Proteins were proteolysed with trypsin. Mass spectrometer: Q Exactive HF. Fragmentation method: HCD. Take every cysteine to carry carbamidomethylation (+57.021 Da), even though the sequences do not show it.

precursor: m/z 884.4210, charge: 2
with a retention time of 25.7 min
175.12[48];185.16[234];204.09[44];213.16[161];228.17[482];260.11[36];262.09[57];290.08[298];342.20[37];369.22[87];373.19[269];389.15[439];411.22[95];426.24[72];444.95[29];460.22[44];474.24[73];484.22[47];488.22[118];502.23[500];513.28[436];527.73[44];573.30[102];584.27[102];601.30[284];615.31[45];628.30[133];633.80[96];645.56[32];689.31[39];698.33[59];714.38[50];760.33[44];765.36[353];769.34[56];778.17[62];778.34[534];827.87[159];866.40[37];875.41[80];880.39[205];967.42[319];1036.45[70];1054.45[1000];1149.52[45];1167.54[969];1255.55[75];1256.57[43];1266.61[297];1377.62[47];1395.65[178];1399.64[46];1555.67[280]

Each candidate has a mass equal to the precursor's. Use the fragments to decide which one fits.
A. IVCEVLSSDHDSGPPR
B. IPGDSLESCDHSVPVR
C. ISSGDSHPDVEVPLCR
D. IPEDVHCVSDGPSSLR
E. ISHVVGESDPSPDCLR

Candidate A: IVCEVLSSDHDSGPPR. Totals of matched b and y ions: 25 for A, 2 for B, 2 for C, 2 for D and 2 for E.

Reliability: 0.99
Identified fragments:
175.12	y1 +R
369.22	y3 +PP
426.24	y4 +G
513.28	y5 +S
628.30	y6 +D
765.36	y7 +H
880.39	y8 +D
967.42	y9 +S
484.22	y9 2+
1054.45	y10 +S
527.73	y10 2+
1167.54	y11 +L
584.27	y11 2+
1266.61	y12 +V
633.80	y12 2+
1395.65	y13 +E
698.33	y13 2+
1555.67	y14 +C
778.34	y14 2+
827.87	y15 2+ +V
213.16	b2 +IV
373.19	b3 +C
502.23	b4 +E
601.30	b5 +V
714.38	b6 +L
1036.45	y10-H2O
1149.52	y11-H2O
689.31	y13-H2O 2+
769.34	y14-H2O 2+
185.16	a2
474.24	a4
573.30	a5
875.41	parent-H2O 2+
260.11	int VC
262.09	int CE-CO
290.08	int CE
342.20	int EVL
389.15	int VCE
488.22	int VCEV